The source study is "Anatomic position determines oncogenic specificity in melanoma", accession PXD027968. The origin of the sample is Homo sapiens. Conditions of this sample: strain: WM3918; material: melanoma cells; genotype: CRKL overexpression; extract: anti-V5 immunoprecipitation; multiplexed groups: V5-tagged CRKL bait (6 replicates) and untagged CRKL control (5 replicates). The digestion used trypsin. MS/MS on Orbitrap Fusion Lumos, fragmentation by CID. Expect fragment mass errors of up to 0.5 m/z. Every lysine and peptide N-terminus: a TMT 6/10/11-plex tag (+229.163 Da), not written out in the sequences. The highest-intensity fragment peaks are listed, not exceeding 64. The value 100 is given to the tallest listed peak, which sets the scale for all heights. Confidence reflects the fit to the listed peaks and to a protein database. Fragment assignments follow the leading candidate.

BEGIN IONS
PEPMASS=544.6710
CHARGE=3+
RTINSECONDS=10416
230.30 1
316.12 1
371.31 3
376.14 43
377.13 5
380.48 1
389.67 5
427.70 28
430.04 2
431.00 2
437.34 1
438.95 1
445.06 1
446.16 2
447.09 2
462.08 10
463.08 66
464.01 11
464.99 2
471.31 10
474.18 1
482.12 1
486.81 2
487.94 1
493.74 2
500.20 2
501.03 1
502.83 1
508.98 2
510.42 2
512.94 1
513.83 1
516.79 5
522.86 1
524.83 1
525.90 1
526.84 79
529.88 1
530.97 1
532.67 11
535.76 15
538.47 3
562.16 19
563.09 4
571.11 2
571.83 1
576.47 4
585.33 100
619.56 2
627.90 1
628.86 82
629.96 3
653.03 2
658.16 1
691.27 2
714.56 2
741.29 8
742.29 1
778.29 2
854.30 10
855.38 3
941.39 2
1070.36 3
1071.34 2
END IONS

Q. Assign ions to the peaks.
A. 376.14 y1, 463.08 y2, 562.16 y3, 691.27 y4, 778.29 y5, 389.67 y5²⁺, 741.29 b5, 371.31 b5²⁺, 854.30 b6, 427.70 b6²⁺, 941.39 b7, 471.31 b7²⁺, 1070.36 b8, 535.76 b8²⁺, 585.33 b9²⁺, 628.86 b10²⁺, 462.08 b7-H2O²⁺, 526.84 b8-H2O²⁺, 538.47 p-H2O³⁺, 377.13 y1 isotope, 464.01 y2 isotope, 563.09 y3 isotope, 742.29 b5 isotope, 855.38 b6 isotope, 1071.34 b8 isotope

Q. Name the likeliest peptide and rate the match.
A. ALVDILSEVSK, probability 99%